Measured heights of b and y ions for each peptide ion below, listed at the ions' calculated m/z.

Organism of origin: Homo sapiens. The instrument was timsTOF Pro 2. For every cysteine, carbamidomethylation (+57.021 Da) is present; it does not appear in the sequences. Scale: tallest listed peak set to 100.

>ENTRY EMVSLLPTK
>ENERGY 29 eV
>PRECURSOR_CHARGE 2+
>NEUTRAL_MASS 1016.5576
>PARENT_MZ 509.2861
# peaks
345.21 = 86 = y3
458.30 = 83 = y4
571.38 = 49 = y5
658.41 = 100 = y6
757.48 = 35 = y7
888.52 = 45 = y8

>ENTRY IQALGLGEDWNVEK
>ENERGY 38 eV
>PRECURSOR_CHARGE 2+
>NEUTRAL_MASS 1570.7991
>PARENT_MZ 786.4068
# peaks
242.15 = 30 = b2
276.16 = 49 = y2
313.19 = 38 = b3
375.22 = 46 = y3
426.27 = 84 = b4
483.29 = 26 = b5
489.27 = 81 = y4
596.38 = 48 = b6
675.35 = 38 = y5
782.44 = 32 = b8
790.37 = 67 = y6
897.47 = 64 = b9
919.42 = 50 = y7
976.44 = 75 = y8
1083.55 = 29 = b10
1089.52 = 63 = y9
1146.54 = 59 = y10
1259.63 = 100 = y11
1296.66 = 10 = b12
1330.66 = 37 = y12
1458.72 = 13 = y13

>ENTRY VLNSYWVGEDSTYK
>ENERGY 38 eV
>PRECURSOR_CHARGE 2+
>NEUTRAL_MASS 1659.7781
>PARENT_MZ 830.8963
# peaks
213.16 = 22 = b2
310.18 = 19 = y2
327.20 = 42 = b3
411.22 = 18 = y3
414.23 = 16 = b4
498.26 = 11 = y4
577.30 = 42 = b5
613.28 = 45 = y5
742.33 = 15 = y6
763.38 = 33 = b6
799.35 = 100 = y7
862.45 = 38 = b7
898.42 = 67 = y8
919.47 = 12 = b8
1048.51 = 13 = b9
1084.49 = 66 = y9
1163.54 = 7 = b10
1247.56 = 25 = y10
1250.57 = 12 = b11
1334.59 = 26 = y11
1448.63 = 26 = y12
1514.68 = 8 = b13
1561.72 = 16 = y13

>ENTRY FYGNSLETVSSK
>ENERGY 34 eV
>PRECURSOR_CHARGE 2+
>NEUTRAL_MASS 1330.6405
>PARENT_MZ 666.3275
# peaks
311.14 = 72 = b2
321.18 = 30 = y3
420.25 = 58 = y4
482.20 = 15 = b4
521.29 = 26 = y5
569.24 = 45 = b5
650.34 = 78 = y6
682.32 = 17 = b6
763.42 = 32 = y7
850.45 = 100 = y8
964.49 = 44 = y9
1011.48 = 17 = b9
1021.52 = 66 = y10
1184.58 = 57 = y11

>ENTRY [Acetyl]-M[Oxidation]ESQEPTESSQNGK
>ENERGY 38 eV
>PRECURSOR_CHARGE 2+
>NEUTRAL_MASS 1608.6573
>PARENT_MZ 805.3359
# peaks
319.10 = 60 = b2
406.13 = 49 = b3
533.27 = 43 = y5
534.19 = 54 = b4
663.23 = 79 = b5
850.39 = 60 = y8
947.44 = 100 = y9
1076.49 = 61 = y10
1291.58 = 48 = y12
1420.62 = 11 = y13

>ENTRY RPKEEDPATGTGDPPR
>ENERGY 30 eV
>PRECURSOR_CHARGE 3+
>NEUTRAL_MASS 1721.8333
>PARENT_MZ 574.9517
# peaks
369.22 = 78 = y3
426.71 = 76 = b7 2+
462.23 = 83 = b8 2+
484.74 = 43 = y10 2+
541.27 = 44 = b10 2+
541.27 = 71 = y5
591.79 = 54 = b11 2+
620.30 = 95 = b12 2+
642.32 = 56 = y6
677.82 = 72 = b13 2+
699.34 = 81 = y7
755.37 = 90 = b6
800.39 = 100 = y8
871.43 = 41 = y9
923.46 = 27 = b8
968.48 = 41 = y10